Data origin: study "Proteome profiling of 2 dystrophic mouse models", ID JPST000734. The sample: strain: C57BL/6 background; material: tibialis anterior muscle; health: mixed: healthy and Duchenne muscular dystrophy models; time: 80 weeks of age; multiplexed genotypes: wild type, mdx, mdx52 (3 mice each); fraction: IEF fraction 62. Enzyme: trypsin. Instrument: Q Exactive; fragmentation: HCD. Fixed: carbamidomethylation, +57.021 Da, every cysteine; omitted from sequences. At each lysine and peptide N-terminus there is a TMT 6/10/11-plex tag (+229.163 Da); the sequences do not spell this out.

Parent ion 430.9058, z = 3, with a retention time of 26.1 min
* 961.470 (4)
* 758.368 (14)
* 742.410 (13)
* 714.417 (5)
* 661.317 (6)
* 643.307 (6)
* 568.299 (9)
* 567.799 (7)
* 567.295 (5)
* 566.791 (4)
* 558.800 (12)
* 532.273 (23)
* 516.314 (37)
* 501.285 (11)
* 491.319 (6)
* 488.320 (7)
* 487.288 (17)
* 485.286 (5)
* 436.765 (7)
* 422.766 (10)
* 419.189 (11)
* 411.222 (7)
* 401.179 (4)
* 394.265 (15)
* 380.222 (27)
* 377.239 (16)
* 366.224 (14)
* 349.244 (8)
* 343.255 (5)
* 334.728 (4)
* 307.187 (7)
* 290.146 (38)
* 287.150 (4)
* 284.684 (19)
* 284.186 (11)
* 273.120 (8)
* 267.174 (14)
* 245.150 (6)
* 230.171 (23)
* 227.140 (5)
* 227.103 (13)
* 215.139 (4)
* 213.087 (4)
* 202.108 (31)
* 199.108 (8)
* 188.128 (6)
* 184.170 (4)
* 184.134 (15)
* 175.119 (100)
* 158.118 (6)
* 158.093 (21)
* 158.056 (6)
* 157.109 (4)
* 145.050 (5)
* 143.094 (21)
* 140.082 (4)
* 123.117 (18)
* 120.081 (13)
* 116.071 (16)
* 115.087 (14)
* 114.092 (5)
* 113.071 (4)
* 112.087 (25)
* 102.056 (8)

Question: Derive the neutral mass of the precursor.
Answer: 1289.696 Da; that is (m/z − 1.00728) times 3.

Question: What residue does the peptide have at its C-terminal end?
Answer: The residue is arginine (R).

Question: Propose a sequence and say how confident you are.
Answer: FRPELEDR - 99%

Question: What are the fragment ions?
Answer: 102.056 immonium E | 112.087 immonium R-NH3 | 120.081 immonium F | 157.109 y1-H2O | 158.093 y1-NH3 | 175.119 y1 | 199.108 int(PE-CO) | 227.103 int(PE) | 230.171 intact tag | 267.174 b2²⁺ | 273.120 y2-NH3 | 290.146 y2 | 307.187 b3-NH3²⁺ | 349.244 a1 | 377.239 b1 | 380.222 b4²⁺ | 401.179 y3-H2O | 419.189 y3 | 436.765 b5²⁺ | 501.285 b6²⁺ | 516.314 b2-NH3 | 532.273 y4 | 558.800 b7²⁺ | 643.307 y5-H2O | 661.317 y5 | 742.410 b4-NH3 | 758.368 y6

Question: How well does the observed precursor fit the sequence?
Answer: Calculated m/z 430.9050 implies an error of +1.9 ppm.